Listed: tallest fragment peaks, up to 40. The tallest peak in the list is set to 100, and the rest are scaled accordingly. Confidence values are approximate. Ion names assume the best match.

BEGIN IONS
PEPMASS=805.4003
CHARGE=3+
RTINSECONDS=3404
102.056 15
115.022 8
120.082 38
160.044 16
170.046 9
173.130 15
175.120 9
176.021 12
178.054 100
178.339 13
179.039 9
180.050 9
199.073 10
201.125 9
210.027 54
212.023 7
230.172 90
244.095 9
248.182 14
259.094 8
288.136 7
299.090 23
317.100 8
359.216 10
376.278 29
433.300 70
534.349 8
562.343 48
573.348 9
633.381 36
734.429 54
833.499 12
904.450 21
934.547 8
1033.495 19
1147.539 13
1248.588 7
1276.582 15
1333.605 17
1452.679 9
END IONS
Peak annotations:
102.056	imm. E
120.082	imm. F
173.130	int. TV-CO
201.125	int. TV
230.172	whole tag
244.095	int. EN
259.094	int. EE
376.278	y1
433.300	y2
562.343	y3
633.381	y4
734.429	y5
833.499	y6
904.450	b5
934.547	y7
1033.495	b6
1147.539	b7
1248.588	a8
1276.582	b8
1333.605	b9
Best hit: (tmt)-SEETK(succ)ENEGFTVTAEGK(tmt) (0.90)
Elemental formula: C97[13C]8H166N22[15N]2O40; Cleavages seen: 12 of 16; Protein: Complement C3 (C3, P01024); Protein's organism: Homo sapiens; Observed mass: 2413.179 Da

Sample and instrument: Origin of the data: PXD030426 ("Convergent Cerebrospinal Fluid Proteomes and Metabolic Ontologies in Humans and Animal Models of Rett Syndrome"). The study's record names Homo sapiens and Rattus norvegicus. Tissue lysed in 8 M urea Tris buffer with protease and phosphatase inhibitors, trypsin digested overnight, TMT labelled and pooled; analysed on Orbitrap Fusion Lumos. The protease used was trypsin. Data were collected with HCD fragmentation on Orbitrap Fusion Lumos.